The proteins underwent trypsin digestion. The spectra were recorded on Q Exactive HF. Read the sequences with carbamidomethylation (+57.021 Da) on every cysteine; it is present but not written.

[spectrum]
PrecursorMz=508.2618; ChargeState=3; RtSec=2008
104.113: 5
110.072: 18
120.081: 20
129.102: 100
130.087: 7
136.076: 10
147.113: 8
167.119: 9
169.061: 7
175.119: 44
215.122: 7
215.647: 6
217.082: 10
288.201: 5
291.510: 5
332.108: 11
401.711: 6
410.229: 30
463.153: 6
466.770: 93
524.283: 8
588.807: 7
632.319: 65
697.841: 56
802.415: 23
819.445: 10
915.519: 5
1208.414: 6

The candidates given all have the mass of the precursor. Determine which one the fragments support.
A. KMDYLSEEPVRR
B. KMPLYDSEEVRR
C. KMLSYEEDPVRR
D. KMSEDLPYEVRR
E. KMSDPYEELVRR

Selected: D, KMSEDLPYEVRR.

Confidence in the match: 0.99
Peak labels:
mz,ion
136.076,immonium Y
175.119,y1
215.647,y3^2
217.082,SE internal
332.108,SED internal
401.711,y6-NH3^2
410.229,y6^2
463.153,MSED internal
466.770,y7^2
524.283,y8^2
588.807,y9^2
632.319,y10^2
697.841,y11^2
802.415,y6-NH3
819.445,y6